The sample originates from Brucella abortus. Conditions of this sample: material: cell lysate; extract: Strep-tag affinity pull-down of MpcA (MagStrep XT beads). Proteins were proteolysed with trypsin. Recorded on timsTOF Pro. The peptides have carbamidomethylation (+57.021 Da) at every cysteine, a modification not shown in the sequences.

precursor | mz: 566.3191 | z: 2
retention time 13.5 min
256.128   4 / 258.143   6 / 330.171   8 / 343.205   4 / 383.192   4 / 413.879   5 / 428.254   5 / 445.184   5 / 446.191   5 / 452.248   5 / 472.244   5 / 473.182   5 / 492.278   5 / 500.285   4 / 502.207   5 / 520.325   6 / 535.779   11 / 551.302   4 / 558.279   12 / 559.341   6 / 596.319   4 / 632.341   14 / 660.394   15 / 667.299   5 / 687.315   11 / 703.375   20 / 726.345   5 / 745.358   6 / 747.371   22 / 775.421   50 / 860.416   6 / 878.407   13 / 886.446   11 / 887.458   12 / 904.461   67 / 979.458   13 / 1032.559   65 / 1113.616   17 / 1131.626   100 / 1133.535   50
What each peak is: 472.244 -> b4, 559.341 -> y5, 660.394 -> y6, 775.421 -> y7, 886.446 -> y8-H2O, 904.461 -> y8, 1032.559 -> y9, 1131.626 -> prec
Call: VKEDTVEIAK [0.99]
Elemental formula: C49H86N12O18
Calculated monoisotopic mass: 1130.6183 Da
Precursor mass error: +4.7 ppm
Intensity explained: 52%
Bond coverage: 5 of 9
Source protein: Translation initiation factor IF-3 (infC, P0A3L0)
Protein positions: 150-159
Organism: Brucella abortus
Precursor neutral mass: 1130.624 Da
Order not fixed by the main ion series: V6-K10
Probably co-isolated: GPTMDMEKPK, charge 2, m/z 567.27; its peaks: 256.128 -> b3, 632.341 -> y5, 747.371 -> y6, 878.407 -> y7, 979.458 -> y8